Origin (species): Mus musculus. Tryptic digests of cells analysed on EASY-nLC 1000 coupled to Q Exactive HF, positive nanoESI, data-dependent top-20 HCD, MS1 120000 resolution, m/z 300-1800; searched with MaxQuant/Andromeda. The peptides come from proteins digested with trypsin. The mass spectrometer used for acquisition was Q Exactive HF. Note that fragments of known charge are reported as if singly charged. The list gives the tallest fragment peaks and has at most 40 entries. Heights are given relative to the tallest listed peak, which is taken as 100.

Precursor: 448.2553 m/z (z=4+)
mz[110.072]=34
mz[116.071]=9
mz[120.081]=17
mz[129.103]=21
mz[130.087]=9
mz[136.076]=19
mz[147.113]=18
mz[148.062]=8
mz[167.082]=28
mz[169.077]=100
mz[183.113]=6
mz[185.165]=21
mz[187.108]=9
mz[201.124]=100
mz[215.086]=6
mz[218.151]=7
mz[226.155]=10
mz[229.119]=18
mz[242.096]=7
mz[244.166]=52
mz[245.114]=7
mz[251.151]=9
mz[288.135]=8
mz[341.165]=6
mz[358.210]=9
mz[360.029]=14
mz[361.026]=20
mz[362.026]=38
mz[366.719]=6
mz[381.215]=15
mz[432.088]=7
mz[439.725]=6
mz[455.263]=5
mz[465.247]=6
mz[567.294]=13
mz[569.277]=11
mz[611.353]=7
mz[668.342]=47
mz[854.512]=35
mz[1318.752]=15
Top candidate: QMVIDVLHPGK[Carbamidomethyl]ATVPK (very low, 35%)
Neutral mass: 1788.992 Da
Fragment annotation:
mz,ion
110.072,immonium H
129.103,y1-H2O
130.087,y1-NH3
147.113,y1
226.155,y2-H2O
242.096,b2-H2O
244.166,y2
341.165,b3-H2O
358.210,int. K[Carbamidomethyl]AT
465.247,int. DVLH
569.277,b5-H2O
611.353,int. PGK[Carbamidomethyl]ATV
668.342,b6-H2O
854.512,y8
1318.752,y12